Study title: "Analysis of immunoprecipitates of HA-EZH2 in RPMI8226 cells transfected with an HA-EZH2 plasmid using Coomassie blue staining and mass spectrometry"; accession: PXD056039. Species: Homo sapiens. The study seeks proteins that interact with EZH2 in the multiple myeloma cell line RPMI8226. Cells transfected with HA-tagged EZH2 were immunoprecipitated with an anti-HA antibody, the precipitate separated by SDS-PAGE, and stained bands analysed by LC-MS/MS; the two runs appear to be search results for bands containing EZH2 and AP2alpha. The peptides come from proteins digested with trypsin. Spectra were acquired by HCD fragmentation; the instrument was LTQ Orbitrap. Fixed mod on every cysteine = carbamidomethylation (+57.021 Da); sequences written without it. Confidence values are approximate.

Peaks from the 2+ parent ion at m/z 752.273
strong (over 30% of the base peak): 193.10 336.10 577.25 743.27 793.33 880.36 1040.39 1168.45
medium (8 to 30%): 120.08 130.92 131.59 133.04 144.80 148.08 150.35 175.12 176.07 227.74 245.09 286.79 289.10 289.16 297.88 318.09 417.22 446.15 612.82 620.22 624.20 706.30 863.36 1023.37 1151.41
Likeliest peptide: (fo)-FCQCSSECQNR
Probability: 0.90
Modifications: formylation on the N-terminus
Calculated mass: 1502.5337 Da
Intensity explained: 79%
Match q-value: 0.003
Measured neutral mass: 1502.531 Da
Residues whose order the peaks leave open: none
Fragment annotation: 175.12 is y1 +R, 289.16 is y2 +N, 417.22 is y3 +Q, 577.25 is y4 +C, 706.30 is y5 +E, 793.33 is y6 +S, 880.36 is y7 +S, 1040.39 is y8 +C, 1168.45 is y9 +Q, 176.07 is b1 +(fo)-F, 336.10 is b2 +C, 624.20 is b4 +QC, 1023.37 is y8-NH3, 1151.41 is y9-NH3, 318.09 is b2-H2O, 446.15 is b3-H2O, 148.08 is a1, 743.27 is p-H2O++, 289.10 is internal-CQ, 120.08 is immonium F, 133.04 is immonium C(cam)